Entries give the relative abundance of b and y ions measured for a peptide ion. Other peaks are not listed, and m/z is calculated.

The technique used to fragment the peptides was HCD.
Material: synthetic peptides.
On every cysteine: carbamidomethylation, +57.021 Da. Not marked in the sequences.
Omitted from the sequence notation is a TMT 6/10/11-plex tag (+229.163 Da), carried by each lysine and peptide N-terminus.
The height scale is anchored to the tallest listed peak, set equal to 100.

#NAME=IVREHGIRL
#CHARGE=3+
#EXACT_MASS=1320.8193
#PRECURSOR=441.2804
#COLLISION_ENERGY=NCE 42
Mass, rel. int., label
132.102, 13, y1
288.203, 19, y2
298.187, 16, y5++
299.716, 33, b3++
343.254, 100, b1
364.237, 14, b4++
401.287, 8, y3
432.766, 33, b5++
442.323, 51, b2
458.309, 75, y4
461.277, 75, b6++
490.293, 21, y8++
517.819, 27, b7++
595.367, 38, y5
724.410, 19, y6
727.466, 3, b4
880.511, 3, y7

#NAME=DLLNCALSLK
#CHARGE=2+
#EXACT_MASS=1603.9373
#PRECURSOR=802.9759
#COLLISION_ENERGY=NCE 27
Mass, rel. int., label
345.197, 100, b1
376.276, 18, y1
458.281, 10, b2
489.360, 8, y2
571.365, 7, b3
576.392, 12, y3
685.408, 3, b4
689.476, 3, y4
916.476, 4, b6
920.544, 3, y6
1029.560, 5, b7
1034.587, 6, y7
1116.592, 4, b8
1147.671, 5, y8
1229.676, 5, b9
1260.755, 41, y9

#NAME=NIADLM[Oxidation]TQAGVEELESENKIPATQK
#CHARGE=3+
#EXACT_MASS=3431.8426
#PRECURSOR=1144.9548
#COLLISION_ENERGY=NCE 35
Mass, rel. int., label
344.213, 25, b1
376.276, 16, y1
457.297, 18, b2
504.334, 9, y2
528.334, 14, b3
605.382, 11, y3
622.411, 3, y7++
643.361, 56, b4
676.419, 4, y4
679.432, 8, y8++
743.953, 3, y9++
756.445, 24, b5
773.472, 100, y5
787.469, 10, y10++
851.991, 4, y11++
886.556, 14, y6
903.481, 6, b6
908.533, 5, y12++
973.054, 3, y13++
1004.528, 3, b7
1037.575, 4, y14++
1087.109, 1, y15++
1115.620, 6, y16++
1132.587, 3, b8
1151.139, 5, y17++
1215.168, 5, y18++
1260.646, 3, b10
1265.692, 4, y19++
1274.154, 3, b19++
1330.696, 2, b20++
1357.857, 5, y8
1359.714, 2, b11
1486.899, 2, y9
1488.757, 2, b12
1573.931, 5, y10
1702.974, 3, y11
1945.101, 1, y13

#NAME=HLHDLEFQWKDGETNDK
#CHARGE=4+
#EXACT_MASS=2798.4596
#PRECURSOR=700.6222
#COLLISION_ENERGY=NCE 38
Mass, rel. int., label
309.190, 13, b3++
366.703, 100, b4++
376.276, 43, y1
423.245, 23, b5++
480.313, 27, b2
487.766, 37, b6++
491.303, 7, y2
561.301, 4, b7++
605.346, 8, y3
617.372, 5, b3
625.330, 3, b8++
682.875, 13, y8++
706.393, 8, y4
732.399, 11, b4
770.395, 2, b15+++
775.914, 16, y9++
839.944, 5, y10++
845.483, 5, b5
892.457, 10, y6
913.478, 8, y11++
974.526, 5, b6
977.999, 3, y12++
1007.484, 4, y7
1034.541, 3, y13++
1249.653, 2, b8